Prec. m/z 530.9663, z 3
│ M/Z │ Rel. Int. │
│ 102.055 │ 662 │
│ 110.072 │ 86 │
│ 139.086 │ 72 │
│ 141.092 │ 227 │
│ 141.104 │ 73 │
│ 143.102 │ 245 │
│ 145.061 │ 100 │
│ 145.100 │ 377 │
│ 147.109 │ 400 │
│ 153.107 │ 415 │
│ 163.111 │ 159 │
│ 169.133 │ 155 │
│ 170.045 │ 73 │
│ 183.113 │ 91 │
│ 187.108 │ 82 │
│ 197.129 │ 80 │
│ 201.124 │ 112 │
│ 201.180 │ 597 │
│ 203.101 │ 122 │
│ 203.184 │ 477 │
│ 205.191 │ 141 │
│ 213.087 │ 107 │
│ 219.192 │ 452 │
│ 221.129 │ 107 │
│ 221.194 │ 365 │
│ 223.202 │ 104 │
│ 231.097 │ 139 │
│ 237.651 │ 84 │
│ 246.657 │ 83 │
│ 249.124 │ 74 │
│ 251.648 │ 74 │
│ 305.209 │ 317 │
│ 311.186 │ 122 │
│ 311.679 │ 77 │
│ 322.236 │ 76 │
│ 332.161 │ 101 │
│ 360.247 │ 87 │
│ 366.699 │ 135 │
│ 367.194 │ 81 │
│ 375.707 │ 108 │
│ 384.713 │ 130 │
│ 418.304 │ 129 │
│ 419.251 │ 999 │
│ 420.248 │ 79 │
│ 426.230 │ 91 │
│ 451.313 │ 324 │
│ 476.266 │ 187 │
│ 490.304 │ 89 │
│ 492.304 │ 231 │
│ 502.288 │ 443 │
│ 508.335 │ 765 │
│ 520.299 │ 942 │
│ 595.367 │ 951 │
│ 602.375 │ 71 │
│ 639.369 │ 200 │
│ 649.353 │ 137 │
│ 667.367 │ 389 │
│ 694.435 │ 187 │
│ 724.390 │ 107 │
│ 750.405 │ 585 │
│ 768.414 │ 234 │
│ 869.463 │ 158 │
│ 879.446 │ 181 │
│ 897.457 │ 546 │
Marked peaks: y1 (451.313), y2 (508.335), y3 (595.367), y4 (694.435), b1 (419.251), b2 (520.299), b3 (667.367), b4 (768.414), b5 (897.457), b2-H2O (502.288), b3-H2O (649.353), b4-H2O (750.405), b5-H2O (879.446), a2 (492.304), a3 (639.369), a5 (869.463), internal SG (145.061), internal VS (187.108), internal TE-CO (203.101), internal TE-H2O (213.087), internal TE (231.097), imm E (102.055), tag ion (305.209)
Suggested sequence: (+304.21)-NTFTEVSGK(+304.21)
Confidence: high
Modified residues: an iTRAQ 8-plex tag on the N-terminus and an iTRAQ 8-plex tag on K9 | Chemical formula: C56[13C]14H115N17[15N]2O22 | Monoisotopic mass: 1589.8874 Da | Precursor error: -6.5 ppm | Share of listed intensity explained: 56% | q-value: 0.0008 | Observed mass: 1589.877 Da

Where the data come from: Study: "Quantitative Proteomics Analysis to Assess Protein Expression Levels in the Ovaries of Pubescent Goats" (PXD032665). Sample: Capra hircus. Sample conditions: strain: Anhui white goat; material: ovary; itraq mix: prepubertal and pubertal ovaries. The digest was prepared with trypsin. The data come from Q Exactive HF.